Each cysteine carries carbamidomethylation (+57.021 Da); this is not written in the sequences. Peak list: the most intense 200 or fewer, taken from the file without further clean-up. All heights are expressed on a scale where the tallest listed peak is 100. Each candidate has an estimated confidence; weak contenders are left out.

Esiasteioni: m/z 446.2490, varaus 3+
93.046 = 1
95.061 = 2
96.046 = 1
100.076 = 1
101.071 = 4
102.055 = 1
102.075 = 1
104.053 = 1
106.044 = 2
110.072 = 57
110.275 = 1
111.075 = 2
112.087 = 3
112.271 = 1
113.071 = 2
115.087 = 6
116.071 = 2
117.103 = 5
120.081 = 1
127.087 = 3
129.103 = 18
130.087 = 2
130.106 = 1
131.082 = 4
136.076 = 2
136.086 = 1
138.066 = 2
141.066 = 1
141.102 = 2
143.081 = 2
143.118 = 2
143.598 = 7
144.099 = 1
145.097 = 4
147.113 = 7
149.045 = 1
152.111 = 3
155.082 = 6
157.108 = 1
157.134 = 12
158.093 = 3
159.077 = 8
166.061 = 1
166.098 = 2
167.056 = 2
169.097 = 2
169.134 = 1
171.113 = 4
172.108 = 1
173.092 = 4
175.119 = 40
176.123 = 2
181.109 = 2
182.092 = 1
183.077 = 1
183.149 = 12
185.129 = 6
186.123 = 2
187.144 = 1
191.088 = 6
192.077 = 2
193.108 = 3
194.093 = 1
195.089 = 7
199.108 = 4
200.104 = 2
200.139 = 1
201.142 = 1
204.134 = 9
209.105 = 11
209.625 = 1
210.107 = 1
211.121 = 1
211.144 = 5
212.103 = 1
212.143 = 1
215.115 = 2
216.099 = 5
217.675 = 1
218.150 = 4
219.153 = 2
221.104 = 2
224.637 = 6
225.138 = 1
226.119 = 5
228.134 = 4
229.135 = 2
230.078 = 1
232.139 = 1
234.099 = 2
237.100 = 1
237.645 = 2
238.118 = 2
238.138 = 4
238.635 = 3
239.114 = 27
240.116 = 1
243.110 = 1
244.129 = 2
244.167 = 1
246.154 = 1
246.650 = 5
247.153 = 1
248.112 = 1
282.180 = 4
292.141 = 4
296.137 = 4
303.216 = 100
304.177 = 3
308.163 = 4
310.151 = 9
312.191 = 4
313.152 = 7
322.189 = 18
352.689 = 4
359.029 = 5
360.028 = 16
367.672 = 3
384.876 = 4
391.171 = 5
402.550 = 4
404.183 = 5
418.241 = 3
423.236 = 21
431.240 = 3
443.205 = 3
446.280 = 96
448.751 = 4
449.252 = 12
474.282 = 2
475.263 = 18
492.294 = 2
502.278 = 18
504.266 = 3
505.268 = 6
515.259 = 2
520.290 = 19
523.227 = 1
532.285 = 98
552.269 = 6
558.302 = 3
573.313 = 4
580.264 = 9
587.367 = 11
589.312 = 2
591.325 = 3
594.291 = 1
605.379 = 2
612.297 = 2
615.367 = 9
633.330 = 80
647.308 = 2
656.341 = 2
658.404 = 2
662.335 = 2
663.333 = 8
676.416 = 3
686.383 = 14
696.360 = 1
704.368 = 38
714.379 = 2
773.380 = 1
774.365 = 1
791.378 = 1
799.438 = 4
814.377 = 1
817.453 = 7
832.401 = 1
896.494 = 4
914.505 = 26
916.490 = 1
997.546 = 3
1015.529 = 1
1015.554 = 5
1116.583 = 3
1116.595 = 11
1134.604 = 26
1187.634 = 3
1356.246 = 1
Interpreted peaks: y1 (175.119), y2 (303.216), y2(2+) (152.111), y3 (418.241), y3(2+) (209.625), y4 (475.263), y4(2+) (238.138), y5 (532.285), y6 (633.330), y7 (704.368), y7(2+) (352.689), y8 (817.453), y9 (914.505), y10 (1015.554), y11(3+) (384.876), b2 (185.129), b3 (322.189), b4 (423.236), b5 (520.290), y1-18 (157.108), y1-17 (158.093), y2-17(2+) (143.598), y5-17 (515.259), y6-18(2+) (308.163), y8-18 (799.438), y9-18 (896.494), y9-18(2+) (448.751), y10-18 (997.546), y11-18 (1134.604), b3-18 (304.177), b5-18 (502.278), b6-18 (615.367), a2 (157.134), a5 (492.294), int(TG-28) (131.082), int(TG-18) (141.066), int(AT-28) (145.097), int(AT-18) (155.082), int(TG) (159.077), int(TP-28) (171.113), int(AT) (173.092), int(AH-28) (181.109), int(PL-28) (183.149), int(TP) (199.108), int(AH) (209.105), int(HT-28) (211.121), int(PL) (211.144), int(TGG) (216.099), int(HT-18) (221.104), int(GGD) (230.078), int(HT) (239.114), int(DK) (244.129), int(PLA) (282.180), int(AHT-18) (292.141), int(AHT) (310.151), int(TPL) (312.191), int(HTPL) (449.252), immonium H (110.072), immonium R-17 (112.087), immonium H iso1 (111.075), y2-17(2+) iso1 (144.099), y1 iso1 (176.123), int(AH) iso1 (210.107), int(HT) iso1 (240.116)
Sequence: LAHTPLATGGDKR
Assignment confidence: 0.99
Modified residues: none
Chemical formula: C57H97N19O18
Theoretical neutral mass: 1335.7259 Da
Error: -0.5 ppm
Matched intensity: 65%
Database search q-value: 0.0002
Stretches of unproven order: L1-A2

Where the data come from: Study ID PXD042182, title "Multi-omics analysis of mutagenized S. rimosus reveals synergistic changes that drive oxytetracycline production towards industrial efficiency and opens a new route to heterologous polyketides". The sample under study is from Streptomyces rimosus subsp. rimosus. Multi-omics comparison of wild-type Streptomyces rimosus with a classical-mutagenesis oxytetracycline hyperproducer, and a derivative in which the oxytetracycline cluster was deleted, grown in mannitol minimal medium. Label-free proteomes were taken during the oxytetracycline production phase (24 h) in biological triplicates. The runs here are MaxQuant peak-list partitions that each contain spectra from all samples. Sample details: material: cells. Proteins were cut into peptides with trypsin. Instrument | Q Exactive HF. These are deconvoluted peaks, so an ion of higher charge, the precursor included, can appear at its 1+ m/z.